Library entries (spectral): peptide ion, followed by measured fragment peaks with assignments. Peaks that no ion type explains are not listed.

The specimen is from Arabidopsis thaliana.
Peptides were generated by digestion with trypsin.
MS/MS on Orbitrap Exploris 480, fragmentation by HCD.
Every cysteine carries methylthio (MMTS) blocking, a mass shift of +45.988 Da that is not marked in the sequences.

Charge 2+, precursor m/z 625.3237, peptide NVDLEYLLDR
136.076|415 imm Y
175.119|334 y1
186.124|999 a2
197.093|55 b2-NH3
214.119|355 b2
273.121|44 y2-NH3
312.119|60 b3-NH3
329.146|202 b3
342.204|144 internal LLD
358.163|50 internal DLE
403.231|100 y3
516.316|104 y4
679.379|308 y5
790.410|45 y6-H2O
808.424|302 y6
921.505|337 y7
1018.526|44 y8-H2O
1036.533|931 y8
Confidence: almost certain

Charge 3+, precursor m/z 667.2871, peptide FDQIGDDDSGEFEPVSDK
120.081|876 imm F
127.051|25 internal SG-H2O
129.103|108 y1-H2O
130.087|48 y1-NH3
145.061|30 internal SG
147.113|130 y1
159.077|32 internal GE-CO
169.134|106 internal PV-CO
173.056|50 internal GD
185.057|30 internal DS-H2O
187.072|115 internal GE
197.129|82 internal PV
203.067|23 internal DS
231.063|49 internal DD
235.109|54 a2
244.094|60 internal DQ
244.131|20 y2-H2O
249.124|128 internal EF-CO
259.109|23 internal EF-H2O
262.141|118 y2
263.104|113 b2
266.153|21 internal PVS-H2O
273.151|90 y5^2
274.105|50 internal SGE
277.120|169 internal EF
284.162|43 internal PVS
286.140|20 internal IGD
288.084|61 internal GDD
300.084|35 internal DDS-H2O
318.095|20 internal DDS
331.163|23 y3-H2O
334.141|18 internal GEF
346.090|30 internal DDD
349.173|394 y3
357.177|27 internal DQI
363.168|30 a3
374.175|17 internal FEP
391.163|436 b3
399.189|100 internal PVSD
401.168|25 internal IGDD
403.111|34 internal GDDD
448.241|75 y4
476.252|39 a4
504.248|95 b4
527.284|62 y5-H2O
545.295|999 y5
656.327|154 y6-H2O
674.338|199 y6
676.297|17 b6
821.406|428 y7
906.354|34 b8
932.441|31 y8-H2O
950.451|82 y8
989.454|22 y9-H2O
1007.475|126 y9
1032.401|30 b10-H2O
1050.409|31 b10
1161.437|20 b11-H2O
1179.455|30 b11
Confidence: almost certain

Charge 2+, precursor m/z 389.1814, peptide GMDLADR
158.093|42 y1-NH3
161.075|566 a2
175.119|380 y1
189.070|220 b2
273.119|64 y2-NH3
290.147|53 y2
304.097|138 b3
344.156|79 y3-NH3
360.672|20 y6^2
361.183|274 y3
474.268|403 y4
571.284|59 y5-H2O
572.272|52 y5-NH3
589.295|999 y5
Confidence: almost certain

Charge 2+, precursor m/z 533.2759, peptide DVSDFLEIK
120.081|71 imm F
129.103|40 y1-H2O
130.087|23 y1-NH3
147.113|68 y1
187.108|999 a2
203.067|17 internal SD
215.103|156 b2
233.166|17 internal FL-CO
243.134|30 internal LE
260.198|98 y2
261.160|21 internal FL
263.104|14 internal DF
302.135|11 b3
350.135|109 internal SDF
371.229|48 y3-H2O
376.187|14 internal DFL
389.241|53 y3
390.204|35 internal FLE
463.220|73 internal SDFL
502.325|48 y4
505.232|21 internal DFLE
649.393|92 y5
764.419|65 y6
833.442|13 y7-H2O
851.453|363 y7
Confidence: almost certain